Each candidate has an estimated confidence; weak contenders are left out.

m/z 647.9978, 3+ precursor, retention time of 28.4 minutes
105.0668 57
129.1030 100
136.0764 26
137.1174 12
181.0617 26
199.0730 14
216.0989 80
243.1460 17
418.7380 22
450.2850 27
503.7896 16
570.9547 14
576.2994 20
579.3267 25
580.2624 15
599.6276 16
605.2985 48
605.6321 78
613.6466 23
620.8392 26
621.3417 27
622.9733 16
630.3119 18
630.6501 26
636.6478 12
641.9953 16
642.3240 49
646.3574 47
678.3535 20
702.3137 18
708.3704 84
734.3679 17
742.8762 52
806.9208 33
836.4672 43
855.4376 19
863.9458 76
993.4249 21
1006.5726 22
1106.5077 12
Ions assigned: y3 (450.2850), y4 (579.3267), y5 (708.3704), y6 (836.4672), y6 2+ (418.7380), y8 (1006.5726), y8 2+ (503.7896), y10 2+ (620.8392), y11 2+ (678.3535), y12 2+ (742.8762), y13 2+ (806.9208), y14 2+ (863.9458), y14 3+ (576.2994), b2 (216.0989), b6 (702.3137), b9 (993.4249), b10 (1106.5077), y1-H2O (129.1030), y12-NH3 2+ (734.3679), y14-NH3 2+ (855.4376), b2-NH3 (199.0730), precursor-H2O 3+ (641.9953), precursor-NH3 3+ (642.3240), internal-NK (243.1460), immonium Y (136.0764), y10 2+ isotope (621.3417)
Peptide: SQNKEDYAGLKEEFRK
Est. probability: 0.99
Modified residues: none
Explained intensity: 68%
Backbone bonds with an ion: 11 of 15
Order not fixed by the main ion series: S1-Q2, Y7-A8, F14-K16

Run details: organism=Homo sapiens. Conditions of this sample: extract: whole proteome; method: triplex SILAC (light/medium/heavy), basic reversed-phase fractionation, Q Exactive; silac mix: light DMSO, medium lenalidomide 1 uM, heavy lenalidomide 10 uM; fraction: 15. Enzyme: trypsin. Method used for fragmentation: HCD.